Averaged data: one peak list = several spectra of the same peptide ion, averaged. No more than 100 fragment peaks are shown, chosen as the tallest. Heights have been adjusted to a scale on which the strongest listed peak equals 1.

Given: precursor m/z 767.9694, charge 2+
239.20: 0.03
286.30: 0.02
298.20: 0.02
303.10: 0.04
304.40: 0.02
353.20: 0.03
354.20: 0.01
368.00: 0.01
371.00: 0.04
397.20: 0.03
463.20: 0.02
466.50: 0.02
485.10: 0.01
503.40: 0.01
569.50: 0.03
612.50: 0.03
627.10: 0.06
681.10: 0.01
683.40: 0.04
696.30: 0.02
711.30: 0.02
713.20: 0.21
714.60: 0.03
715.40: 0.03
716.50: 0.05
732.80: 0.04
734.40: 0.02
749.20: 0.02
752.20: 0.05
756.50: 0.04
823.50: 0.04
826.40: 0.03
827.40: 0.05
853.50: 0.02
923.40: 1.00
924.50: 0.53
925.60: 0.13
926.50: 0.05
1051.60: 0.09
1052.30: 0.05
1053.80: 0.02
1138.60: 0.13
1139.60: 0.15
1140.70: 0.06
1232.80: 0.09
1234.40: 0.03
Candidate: VAILSKPLPLAEQR
Match probability: 99%
Chemical formula: C70H123N19O19 | Share of listed intensity explained: 63% | Organism: Escherichia coli
Assignments:
303.10: y_2 +QR
713.20: y_6
826.40: y_7 +L
923.40: y_8 +P
1051.60: y_9 +K
1138.60: y_10 +S
397.20: b_4
612.50: b_6 +SK
1232.80: b_12
924.50: y_8 isotope

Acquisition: Species: Escherichia coli. The spectra were recorded with CID fragmentation. Fragment tolerance: 0.5 m/z.